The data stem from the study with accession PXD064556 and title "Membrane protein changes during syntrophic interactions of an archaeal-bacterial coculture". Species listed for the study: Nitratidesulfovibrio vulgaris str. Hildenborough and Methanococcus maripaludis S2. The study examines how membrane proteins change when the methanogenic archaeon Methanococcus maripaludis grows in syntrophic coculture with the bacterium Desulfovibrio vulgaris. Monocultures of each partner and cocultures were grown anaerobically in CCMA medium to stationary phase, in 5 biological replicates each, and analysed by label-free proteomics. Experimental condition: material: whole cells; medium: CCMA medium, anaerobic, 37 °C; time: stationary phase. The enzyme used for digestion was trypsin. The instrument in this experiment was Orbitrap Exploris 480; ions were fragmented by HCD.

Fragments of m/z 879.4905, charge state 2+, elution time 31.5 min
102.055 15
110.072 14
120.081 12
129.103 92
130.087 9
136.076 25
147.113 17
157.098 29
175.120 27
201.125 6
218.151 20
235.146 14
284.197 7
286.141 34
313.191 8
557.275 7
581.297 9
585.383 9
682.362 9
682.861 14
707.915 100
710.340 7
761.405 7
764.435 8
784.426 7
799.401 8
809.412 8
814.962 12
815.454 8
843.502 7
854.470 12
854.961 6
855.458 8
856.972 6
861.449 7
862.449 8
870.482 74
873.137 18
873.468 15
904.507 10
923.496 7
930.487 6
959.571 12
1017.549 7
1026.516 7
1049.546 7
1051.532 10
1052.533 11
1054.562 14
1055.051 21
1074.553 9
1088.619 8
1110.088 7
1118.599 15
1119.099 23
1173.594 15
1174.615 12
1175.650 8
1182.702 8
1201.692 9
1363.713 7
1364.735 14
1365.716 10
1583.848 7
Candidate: EVDGRLEAGVFPTLVR
P(correct): 0.99
Runners-up: none in contention
Modifications: none
Calculated monoisotopic mass: 1756.9472 Da
Error: +11.0 ppm
Share of listed intensity explained: 34%
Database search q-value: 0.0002
Source protein: Homoserine dehydrogenase (hom, Q72DN9)
Organism: Nitratidesulfovibrio vulgaris
Precursor neutral mass: 1756.966 Da
Residues the ladder does not order: V2-D3, G4-R5, A8-V10, P12-V15
Ion assignments:
102.055,a1
120.081,immonium F
175.120,y1
201.125,a2
557.275,b5
585.383,y5
707.915,y13++
799.401,b7
814.962,y15++
870.482,precursor-H2O++
959.571,y9
1026.516,b10
1088.619,y10
1173.594,b11
1201.692,y11
1583.848,b15
Probably co-isolated: GVEIKTEILEGTPSKEIVEYAEAK, charge 3, m/z 878.47; its peaks: y1 147.113, b2 157.098, y2 218.151, b3 286.141, y5 581.297, y6 710.340, y7 809.412, y9 1051.532, y12 1363.713